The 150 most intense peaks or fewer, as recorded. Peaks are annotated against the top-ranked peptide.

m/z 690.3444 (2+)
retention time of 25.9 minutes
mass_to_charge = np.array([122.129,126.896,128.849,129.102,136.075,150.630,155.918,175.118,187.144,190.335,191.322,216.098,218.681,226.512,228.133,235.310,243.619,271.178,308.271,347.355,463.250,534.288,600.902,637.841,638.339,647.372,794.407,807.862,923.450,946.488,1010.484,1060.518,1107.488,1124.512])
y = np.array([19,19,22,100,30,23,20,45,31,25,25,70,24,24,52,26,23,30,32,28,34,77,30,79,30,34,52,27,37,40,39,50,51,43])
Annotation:
y1-H2O: 129.102
y4: 463.250
y5: 534.288
y6: 647.372
y7: 794.407
y8: 923.450
y9-CH4SO: 946.488
y9: 1010.484
y10-NH3: 1107.488
ID: AALNSEM[+15.9949]IASQTK (99%)
PTMs: oxidation on M7; Molecular formula: C56H98N16O22S; Calculated mass: 1378.6762 Da; Precursor error: -1.4 ppm; Backbone bonds with an ion: 6 of 12; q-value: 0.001; Protein: ATP-dependent endonuclease of the OLD family-like protein (Fjoh_3655, A5FDQ0); Position in protein: 296-308

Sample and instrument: Sample source (organism): Flavobacterium johnsoniae UW101. Cells fractionated into membrane, soluble and culture fluid; SDS-PAGE, 12 gel bands excised, in-gel trypsin digestion; label-free LC-MS/MS on Orbitrap Fusion Lumos. Conditions of this sample: strain: UW101; extract: SDS-PAGE gel bands, trypsin digest. Enzyme used for proteolysis: trypsin. MS instrument: Orbitrap Fusion Lumos.